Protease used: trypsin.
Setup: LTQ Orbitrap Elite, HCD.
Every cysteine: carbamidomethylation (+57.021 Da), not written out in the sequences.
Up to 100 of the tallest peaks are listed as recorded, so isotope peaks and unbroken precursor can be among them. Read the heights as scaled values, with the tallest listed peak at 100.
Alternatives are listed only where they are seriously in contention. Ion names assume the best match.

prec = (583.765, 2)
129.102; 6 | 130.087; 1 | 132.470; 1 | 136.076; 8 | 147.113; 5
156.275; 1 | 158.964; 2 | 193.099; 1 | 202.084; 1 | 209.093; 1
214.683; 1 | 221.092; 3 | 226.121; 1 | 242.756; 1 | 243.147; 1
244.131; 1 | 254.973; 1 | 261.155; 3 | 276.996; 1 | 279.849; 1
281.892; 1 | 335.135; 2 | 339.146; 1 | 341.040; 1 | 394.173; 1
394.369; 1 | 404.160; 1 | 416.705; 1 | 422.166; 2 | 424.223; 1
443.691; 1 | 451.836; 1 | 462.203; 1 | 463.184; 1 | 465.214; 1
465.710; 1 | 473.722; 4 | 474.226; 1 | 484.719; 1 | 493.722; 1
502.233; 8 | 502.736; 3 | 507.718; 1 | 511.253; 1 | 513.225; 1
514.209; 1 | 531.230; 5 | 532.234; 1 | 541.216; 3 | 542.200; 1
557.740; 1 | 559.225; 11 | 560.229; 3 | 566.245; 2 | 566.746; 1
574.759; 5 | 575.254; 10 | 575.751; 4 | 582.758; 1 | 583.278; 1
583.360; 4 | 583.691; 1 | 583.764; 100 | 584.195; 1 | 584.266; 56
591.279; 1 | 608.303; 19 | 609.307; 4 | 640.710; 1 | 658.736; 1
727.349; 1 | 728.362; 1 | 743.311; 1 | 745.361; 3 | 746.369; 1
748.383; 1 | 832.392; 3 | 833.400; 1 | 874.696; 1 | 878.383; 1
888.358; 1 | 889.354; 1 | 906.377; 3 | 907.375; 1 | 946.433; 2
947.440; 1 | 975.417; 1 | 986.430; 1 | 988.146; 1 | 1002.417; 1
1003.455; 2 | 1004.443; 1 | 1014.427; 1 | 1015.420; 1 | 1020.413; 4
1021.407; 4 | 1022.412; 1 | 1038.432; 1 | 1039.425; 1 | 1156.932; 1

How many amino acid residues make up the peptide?
Residues: 10.

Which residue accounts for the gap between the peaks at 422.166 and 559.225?
Measured gap 137.059 versus residue mass 137.059: a match to histidine (H).

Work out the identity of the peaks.
147.113 -> y(1)+ +K, 261.155 -> y(2)+ +N, 424.223 -> y(3)+ +Y, 511.253 -> y(4)+ +S, 608.303 -> y(5)+ +P, 745.361 -> y(6)+ +H, 832.392 -> y(7)+ +S, 416.705 -> y(7)++, 946.433 -> y(8)+ +N, 473.722 -> y(8)++, 1003.455 -> y(9)+ +G, 502.233 -> y(9)++, 221.092 -> b(2)+ +YG, 335.135 -> b(3)+ +N, 422.166 -> b(4)+ +S, 559.225 -> b(5)+ +H, 743.311 -> b(7)+ +PS, 906.377 -> b(8)+ +Y, 1020.413 -> b(9)+ +N, 129.102 -> y(1)-H2O+, 130.087 -> y(1)-NH3+, 243.147 -> y(2)-H2O+, 244.131 -> y(2)-NH3+, 591.279 -> y(5)-NH3+, 727.349 -> y(6)-H2O+, 465.214 -> y(8)-NH3++, 986.430 -> y(9)-NH3+, 493.722 -> y(9)-NH3++, 404.160 -> b(4)-H2O+, 541.216 -> b(5)-H2O+, 542.200 -> b(5)-NH3+, 888.358 -> b(8)-H2O+, 889.354 -> b(8)-NH3+, 1002.417 -> b(9)-H2O+, 193.099 -> a(2)+, 394.173 -> a(4)+, 531.230 -> a(5)+, 878.383 -> a(8)+, 574.759 -> precursor-H2O++, 575.254 -> precursor-NH3++, 583.764 -> precursor++, 202.084 -> internal NS, 136.076 -> immonium Y, 474.226 -> y(8)++ iso1, 502.736 -> y(9)++ iso1, 532.234 -> a(5)+ iso1, 560.229 -> b(5)+ iso1, 575.751 -> precursor-NH3++ iso1, 584.266 -> precursor++ iso1, 609.307 -> y(5)+ iso1, 746.369 -> y(6)+ iso1, 833.400 -> y(7)+ iso1, 907.375 -> b(8)+ iso1, 947.440 -> y(8)+ iso1

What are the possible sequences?
YGNSHPSYNK 99%